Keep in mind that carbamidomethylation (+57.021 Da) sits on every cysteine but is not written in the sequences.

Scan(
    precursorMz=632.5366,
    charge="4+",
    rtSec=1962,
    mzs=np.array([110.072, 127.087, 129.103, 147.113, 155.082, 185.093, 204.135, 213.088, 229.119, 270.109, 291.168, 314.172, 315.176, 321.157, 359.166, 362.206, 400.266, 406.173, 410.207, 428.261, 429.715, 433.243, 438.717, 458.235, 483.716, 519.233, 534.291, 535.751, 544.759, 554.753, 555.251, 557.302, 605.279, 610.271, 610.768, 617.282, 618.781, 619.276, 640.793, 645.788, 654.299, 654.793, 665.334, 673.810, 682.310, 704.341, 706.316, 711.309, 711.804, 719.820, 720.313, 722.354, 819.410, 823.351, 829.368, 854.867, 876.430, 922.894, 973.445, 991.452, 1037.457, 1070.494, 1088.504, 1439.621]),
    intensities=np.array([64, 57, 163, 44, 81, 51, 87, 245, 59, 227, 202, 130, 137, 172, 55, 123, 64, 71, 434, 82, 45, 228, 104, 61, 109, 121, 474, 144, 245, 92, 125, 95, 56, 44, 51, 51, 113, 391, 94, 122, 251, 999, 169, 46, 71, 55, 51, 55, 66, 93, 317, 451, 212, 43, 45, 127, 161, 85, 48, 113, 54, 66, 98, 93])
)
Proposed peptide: KEEETPN[Deamidated]HAAEAMPDGPGMTAASGK
Posterior probability: 0.99
Calculated mass: 2526.1003 Da
Error: +6.7 ppm
Explained intensity: 79%
Bond coverage: 19 of 24
Source protein: Protein ripply2 (RIPPLY2, Q5TAB7)
Organism: Homo sapiens
Neutral mass: 2526.117 Da
Order not shown by the fragments: K1-T5, P6-N7
Ion assignments:
147.11,y(1)
204.14,y(2)
291.17,y(3)
362.21,y(4)
433.24,y(5)
534.29,y(6)
665.33,y(7)
722.35,y(8)
819.41,y(9)
410.21,y(9)^2+
876.43,y(10)
438.72,y(10)^2+
991.45,y(11)
1088.50,y(12)
544.76,y(12)^2+
617.28,b(5)
829.37,b(7)
483.72,b(8)^2+
1037.46,b(9)
519.23,b(9)^2+
554.75,b(10)^2+
619.28,b(11)^2+
654.79,b(12)^2+
1439.62,b(13)
720.31,b(13)^2+
854.87,b(16)^2+
129.10,y(1)-H2O
704.34,y(8)-H2O
429.72,y(10)-H2O^2+
973.45,y(11)-H2O
1070.49,y(12)-H2O
535.75,y(12)-H2O^2+
185.09,b(3)-H2O^2+
610.77,b(11)-NH3^2+
711.31,b(13)-H2O^2+
711.80,b(13)-NH3^2+
922.89,b(18)-H2O^2+
127.09,internal GP-CO
155.08,internal GP
213.09,internal PN[Deamidated]
270.11,internal PDG
110.07,immonium H
555.25,b(10)^2+ isotope

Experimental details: Taxon: Homo sapiens. Digest: trypsin. Fragmentation mode: HCD.